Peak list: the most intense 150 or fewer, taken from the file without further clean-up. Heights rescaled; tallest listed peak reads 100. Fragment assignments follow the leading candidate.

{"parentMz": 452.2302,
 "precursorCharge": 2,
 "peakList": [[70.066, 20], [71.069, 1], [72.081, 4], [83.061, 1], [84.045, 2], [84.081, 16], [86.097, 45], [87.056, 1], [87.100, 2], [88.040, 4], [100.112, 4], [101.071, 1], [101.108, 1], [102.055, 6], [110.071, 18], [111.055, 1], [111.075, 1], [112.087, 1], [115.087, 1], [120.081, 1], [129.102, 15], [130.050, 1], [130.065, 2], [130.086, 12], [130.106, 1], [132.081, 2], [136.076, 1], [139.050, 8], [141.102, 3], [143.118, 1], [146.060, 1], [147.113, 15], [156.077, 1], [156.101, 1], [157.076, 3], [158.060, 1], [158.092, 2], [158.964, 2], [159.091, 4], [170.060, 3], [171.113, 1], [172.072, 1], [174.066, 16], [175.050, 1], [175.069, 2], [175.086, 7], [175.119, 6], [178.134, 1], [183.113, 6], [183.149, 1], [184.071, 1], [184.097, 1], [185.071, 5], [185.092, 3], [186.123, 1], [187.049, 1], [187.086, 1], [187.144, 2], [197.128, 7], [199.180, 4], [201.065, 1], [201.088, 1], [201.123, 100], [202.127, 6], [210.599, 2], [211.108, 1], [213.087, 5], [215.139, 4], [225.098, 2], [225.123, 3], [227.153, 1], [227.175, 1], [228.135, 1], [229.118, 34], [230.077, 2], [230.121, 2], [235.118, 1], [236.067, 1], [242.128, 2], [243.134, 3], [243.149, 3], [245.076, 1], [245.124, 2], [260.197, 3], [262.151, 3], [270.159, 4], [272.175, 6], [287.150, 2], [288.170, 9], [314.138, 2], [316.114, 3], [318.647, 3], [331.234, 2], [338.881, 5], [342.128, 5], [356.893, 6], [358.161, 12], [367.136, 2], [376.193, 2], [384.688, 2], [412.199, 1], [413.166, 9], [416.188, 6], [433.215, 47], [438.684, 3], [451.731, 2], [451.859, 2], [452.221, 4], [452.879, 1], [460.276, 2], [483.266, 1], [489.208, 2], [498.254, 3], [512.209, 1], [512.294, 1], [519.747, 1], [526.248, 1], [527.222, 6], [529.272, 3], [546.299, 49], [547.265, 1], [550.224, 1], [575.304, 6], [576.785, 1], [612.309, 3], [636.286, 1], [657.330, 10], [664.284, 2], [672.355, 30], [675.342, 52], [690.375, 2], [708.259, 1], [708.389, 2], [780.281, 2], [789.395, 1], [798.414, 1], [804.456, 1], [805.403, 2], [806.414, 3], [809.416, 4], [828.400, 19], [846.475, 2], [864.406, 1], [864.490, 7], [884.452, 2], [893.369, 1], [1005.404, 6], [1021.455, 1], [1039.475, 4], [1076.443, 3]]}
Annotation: 175.12 = y1, 262.15 = y2, 376.19 = y3, 433.22 = y4, 546.30 = y5, 675.34 = y6, 229.12 = b2, 358.16 = b3, 158.09 = y1-NH3, 245.12 = y2-NH3, 416.19 = y4-NH3, 529.27 = y5-NH3, 657.33 = y6-H2O, 211.11 = b2-H2O, 88.04 = a1, 201.12 = a2, 143.12 = int. LG-CO, 171.11 = int. LG, 172.07 = int. GN, 215.14 = int. LE-CO, 225.12 = int. LE-H2O, 243.13 = int. LE, 84.05 = immonium E-H2O, 86.10 = immonium L/I, 87.06 = immonium N, 102.06 = immonium E, 112.09 = immonium R-NH3, 87.10 = immonium L/I iso1, 202.13 = a2 iso1, 230.12 = b2 iso1
Candidate sequences:
#1 DLELGNSR - confident
Monoisotopic mass: 902.4458 Da; Matched intensity: 49%; Backbone bonds with an ion: 6 of 7; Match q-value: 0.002

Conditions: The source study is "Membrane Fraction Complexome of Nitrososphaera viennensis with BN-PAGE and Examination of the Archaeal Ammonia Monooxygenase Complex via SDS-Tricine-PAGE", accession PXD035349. In terms of species, the sample is from Nitrososphaera viennensis EN76. Membrane fractions were isolated by ultracentrifugation, solubilised with DDM and separated by 3-12% BN-PAGE or 15% SDS-Tricine-PAGE. Gel bands were reduced, alkylated and digested with trypsin, chymotrypsin or GluC, then desalted on C18 StageTips. Analysis by nanoLC-MS/MS on a Q Exactive HF-X with HCD. Sample conditions: strain: EN76; material: membrane fraction; medium: freshwater medium with ammonium chloride and pyruvate; setting: continuous bioreactor culture; extract: n-dodecyl-beta-D-maltoside solubilised membrane proteins, gel bands. Digestion protease: trypsin. Processing: isotope clusters collapsed and converted to charge 1; other peaks left as measured.